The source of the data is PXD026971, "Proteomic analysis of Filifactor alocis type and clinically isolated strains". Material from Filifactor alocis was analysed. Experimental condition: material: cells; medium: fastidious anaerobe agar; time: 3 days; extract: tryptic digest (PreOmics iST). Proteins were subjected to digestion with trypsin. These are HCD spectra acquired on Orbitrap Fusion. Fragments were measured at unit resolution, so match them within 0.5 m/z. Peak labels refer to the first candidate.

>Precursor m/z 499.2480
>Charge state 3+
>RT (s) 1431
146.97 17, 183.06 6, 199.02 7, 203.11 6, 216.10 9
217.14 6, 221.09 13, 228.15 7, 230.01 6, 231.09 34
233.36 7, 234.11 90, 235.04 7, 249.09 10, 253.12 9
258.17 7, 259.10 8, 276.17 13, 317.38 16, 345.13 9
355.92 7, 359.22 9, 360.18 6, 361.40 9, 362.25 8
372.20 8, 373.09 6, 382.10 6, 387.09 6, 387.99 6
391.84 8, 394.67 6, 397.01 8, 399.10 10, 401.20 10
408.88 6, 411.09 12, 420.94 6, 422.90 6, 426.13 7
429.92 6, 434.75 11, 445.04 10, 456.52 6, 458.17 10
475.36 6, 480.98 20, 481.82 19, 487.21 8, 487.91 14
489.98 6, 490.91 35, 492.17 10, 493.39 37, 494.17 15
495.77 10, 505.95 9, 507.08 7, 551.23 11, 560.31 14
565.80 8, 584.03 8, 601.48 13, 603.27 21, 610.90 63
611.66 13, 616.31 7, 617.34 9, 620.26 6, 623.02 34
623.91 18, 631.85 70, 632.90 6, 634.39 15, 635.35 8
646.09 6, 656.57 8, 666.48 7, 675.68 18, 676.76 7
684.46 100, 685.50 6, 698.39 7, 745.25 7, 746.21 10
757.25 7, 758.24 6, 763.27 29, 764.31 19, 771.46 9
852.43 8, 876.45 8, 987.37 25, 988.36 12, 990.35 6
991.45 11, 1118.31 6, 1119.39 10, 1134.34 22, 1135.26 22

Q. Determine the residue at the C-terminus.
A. K, lysine.

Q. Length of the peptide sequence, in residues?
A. 12 amino acid residues.

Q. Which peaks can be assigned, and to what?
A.
m/z 146.97: y1 +K
m/z 234.11: y2 +S
m/z 253.12: y4++ +RD
m/z 634.39: y5 +E
m/z 763.27: y6 +E
m/z 382.10: y6++
m/z 876.45: y7 +I
m/z 990.35: y8 +N
m/z 495.77: y8++
m/z 1119.39: y9 +E
m/z 560.31: y9++
m/z 610.90: y10++ +T
m/z 684.46: y11++ +F
m/z 276.17: b2 +KF
m/z 620.26: b5 +TEN
m/z 991.45: b8 +IEE
m/z 631.85: b10++ +RD
m/z 216.10: y2-H2O
m/z 616.31: y5-H2O
m/z 258.17: b2-H2O
m/z 259.10: b2-NH3
m/z 359.22: b3-H2O
m/z 603.27: b5-NH3
m/z 623.02: b10-H2O++
m/z 493.39: precursor-H2O+++
m/z 635.35: y5 iso1
m/z 764.31: y6 iso1

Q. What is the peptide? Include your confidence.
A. KFTENIEERDSK
Confidence in the match: probable, 90%
Also possible: n/a